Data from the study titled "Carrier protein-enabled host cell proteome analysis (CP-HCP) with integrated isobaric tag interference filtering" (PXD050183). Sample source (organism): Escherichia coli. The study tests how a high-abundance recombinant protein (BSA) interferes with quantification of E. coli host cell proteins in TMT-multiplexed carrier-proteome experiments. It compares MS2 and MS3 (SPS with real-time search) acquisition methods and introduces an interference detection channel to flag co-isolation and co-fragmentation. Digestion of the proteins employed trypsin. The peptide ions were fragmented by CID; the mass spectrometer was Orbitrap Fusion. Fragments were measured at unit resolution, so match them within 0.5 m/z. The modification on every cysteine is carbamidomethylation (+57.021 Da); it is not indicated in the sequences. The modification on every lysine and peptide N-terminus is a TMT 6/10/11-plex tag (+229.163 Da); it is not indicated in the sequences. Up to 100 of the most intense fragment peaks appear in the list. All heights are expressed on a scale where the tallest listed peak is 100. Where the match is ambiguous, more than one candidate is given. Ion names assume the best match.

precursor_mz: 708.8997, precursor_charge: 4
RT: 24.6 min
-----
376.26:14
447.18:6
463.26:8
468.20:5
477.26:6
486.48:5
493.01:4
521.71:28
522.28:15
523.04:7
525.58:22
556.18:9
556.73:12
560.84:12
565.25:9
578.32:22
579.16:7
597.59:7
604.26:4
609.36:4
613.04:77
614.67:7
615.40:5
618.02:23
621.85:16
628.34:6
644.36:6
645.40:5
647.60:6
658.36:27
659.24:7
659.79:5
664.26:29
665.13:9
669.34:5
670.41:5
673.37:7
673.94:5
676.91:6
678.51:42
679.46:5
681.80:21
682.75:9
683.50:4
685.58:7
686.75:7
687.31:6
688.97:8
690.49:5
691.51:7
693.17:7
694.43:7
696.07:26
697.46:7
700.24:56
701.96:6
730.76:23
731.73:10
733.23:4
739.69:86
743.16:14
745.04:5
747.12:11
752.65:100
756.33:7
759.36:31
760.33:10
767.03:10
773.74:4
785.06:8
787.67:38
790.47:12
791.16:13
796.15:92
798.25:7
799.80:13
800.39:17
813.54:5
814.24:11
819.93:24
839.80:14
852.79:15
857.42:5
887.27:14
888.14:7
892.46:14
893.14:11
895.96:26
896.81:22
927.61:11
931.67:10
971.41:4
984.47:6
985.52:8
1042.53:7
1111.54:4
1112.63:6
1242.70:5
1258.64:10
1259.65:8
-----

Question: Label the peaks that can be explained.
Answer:
y(1) +K	376.26
y(2) +S	463.26
y(3) +D	578.32
y(6)^2 +ANK	560.84
y(7)^2 +N	618.02
y(9)^2 +NE	739.69
y(10)^2 +L	796.15
y(11)^2 +L	852.79
y(12)^2 +S	895.96
y(13)^2 +A	931.67
b(4)	628.34
b(5) +Q	756.33
b(6) +T	857.42
b(7) +N	971.41
b(8) +A	1042.53
b(10) +SL	1242.70
b(10)^2	621.85
b(11)^2 +L	678.51
b(13)^2 +NE	800.39
b(15)^2 +NA	892.46
b(9)-NH3	1112.63
b(10)-H2O^2	613.04
b(13)-H2O^2	791.16
y(3) M+1	579.16

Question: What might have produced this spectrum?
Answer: GLVEQTNASLLNENANKDSK
Estimated confidence: very high, 99%

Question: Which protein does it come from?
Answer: Anaerobic ribonucleoside-triphosphate reductase (nrdD, P28903), residues 104 to 123.